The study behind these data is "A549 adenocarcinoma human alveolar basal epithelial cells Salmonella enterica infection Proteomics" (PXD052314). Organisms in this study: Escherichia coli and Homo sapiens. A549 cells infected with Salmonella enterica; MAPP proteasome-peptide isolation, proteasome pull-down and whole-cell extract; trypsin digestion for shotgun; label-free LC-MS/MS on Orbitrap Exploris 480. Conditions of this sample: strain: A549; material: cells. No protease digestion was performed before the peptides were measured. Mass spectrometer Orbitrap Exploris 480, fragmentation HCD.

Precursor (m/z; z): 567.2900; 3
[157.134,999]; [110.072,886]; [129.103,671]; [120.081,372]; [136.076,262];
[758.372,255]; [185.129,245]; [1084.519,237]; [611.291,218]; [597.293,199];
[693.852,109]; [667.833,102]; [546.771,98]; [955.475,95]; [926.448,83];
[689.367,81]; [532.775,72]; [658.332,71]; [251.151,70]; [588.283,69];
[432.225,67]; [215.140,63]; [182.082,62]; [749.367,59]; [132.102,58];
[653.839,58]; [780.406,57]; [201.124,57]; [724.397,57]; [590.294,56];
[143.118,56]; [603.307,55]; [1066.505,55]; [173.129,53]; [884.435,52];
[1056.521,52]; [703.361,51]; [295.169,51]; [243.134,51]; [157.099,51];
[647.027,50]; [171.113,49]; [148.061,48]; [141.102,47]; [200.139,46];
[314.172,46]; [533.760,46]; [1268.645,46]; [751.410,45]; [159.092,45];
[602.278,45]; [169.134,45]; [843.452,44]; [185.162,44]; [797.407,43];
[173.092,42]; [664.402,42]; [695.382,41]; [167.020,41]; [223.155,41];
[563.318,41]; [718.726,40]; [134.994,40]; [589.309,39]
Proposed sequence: AIEAGFRHIDSAHLY (confident)
Calculated mass: 1698.8478 Da
Bonds covered: 8 of 14
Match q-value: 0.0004
Assignments:
110.072: imm. H
120.081: imm. F
136.076: imm. Y
157.134: a2
182.082: y1
185.129: b2
215.140: int. IE-CO
223.155: int. HI-CO
243.134: int. IE
251.151: int. HI
295.169: y2
314.172: b3
432.225: y3
590.294: y5
658.332: y11++
693.852: y12++
703.361: b13++
749.367: y13-H2O++
758.372: y13++
955.475: y8
1268.645: b12